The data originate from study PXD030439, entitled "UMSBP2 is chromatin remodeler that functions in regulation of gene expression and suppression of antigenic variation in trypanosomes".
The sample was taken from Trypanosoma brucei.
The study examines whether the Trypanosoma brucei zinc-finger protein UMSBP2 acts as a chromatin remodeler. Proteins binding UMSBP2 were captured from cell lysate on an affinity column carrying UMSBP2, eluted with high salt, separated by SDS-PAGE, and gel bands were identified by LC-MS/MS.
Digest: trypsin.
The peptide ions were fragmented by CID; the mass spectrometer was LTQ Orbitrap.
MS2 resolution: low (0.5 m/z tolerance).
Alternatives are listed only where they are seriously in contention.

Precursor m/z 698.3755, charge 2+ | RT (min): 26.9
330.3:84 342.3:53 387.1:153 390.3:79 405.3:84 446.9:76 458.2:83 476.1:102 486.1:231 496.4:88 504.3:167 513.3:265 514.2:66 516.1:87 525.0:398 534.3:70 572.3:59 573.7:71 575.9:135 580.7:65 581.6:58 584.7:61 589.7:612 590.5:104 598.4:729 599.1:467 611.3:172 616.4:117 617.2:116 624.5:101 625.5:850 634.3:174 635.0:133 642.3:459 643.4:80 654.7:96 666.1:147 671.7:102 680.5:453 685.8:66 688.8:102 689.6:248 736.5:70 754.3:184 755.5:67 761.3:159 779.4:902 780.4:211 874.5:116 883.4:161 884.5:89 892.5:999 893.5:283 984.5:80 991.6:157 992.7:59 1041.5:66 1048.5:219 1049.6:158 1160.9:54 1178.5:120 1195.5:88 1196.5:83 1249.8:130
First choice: SLFGVIHETGHAK
Chance of being right: 99%
Chemical formula: C63H98N18O18; Monoisotopic mass: 1394.7306 Da; Share of listed intensity explained: 64%; Source protein: carboxypeptidase Taq (Tb11.02.0100, Q386R0); Protein positions: 259-271; Observed mass: 1394.736 Da; Residues whose order the peaks leave open: S1-L2, H11-A12
What each peak is: 330.3 b(3)-H2O; 390.3 y(7)++; 405.3 b(4); 446.9 y(8)++; 496.4 y(9)++; 504.3 b(5); 513.3 y(5); 514.2 y(5) iso1; 525.0 y(10)++; 598.4 y(11)++; 625.5 b(12)++; 642.3 y(6); 643.4 y(6) iso1; 689.6 p-H2O++; 736.5 b(7)-H2O; 754.3 b(7); 755.5 b(7) iso1; 761.3 y(7)-H2O; 779.4 y(7); 780.4 y(7) iso1; 874.5 y(8)-H2O; 883.4 b(8); 884.5 b(8) iso1; 892.5 y(8); 893.5 y(8) iso1; 984.5 b(9); 991.6 y(9); 992.7 y(9) iso1; 1041.5 b(10); 1048.5 y(10); 1049.6 y(10) iso1; 1195.5 y(11); 1196.5 y(11) iso1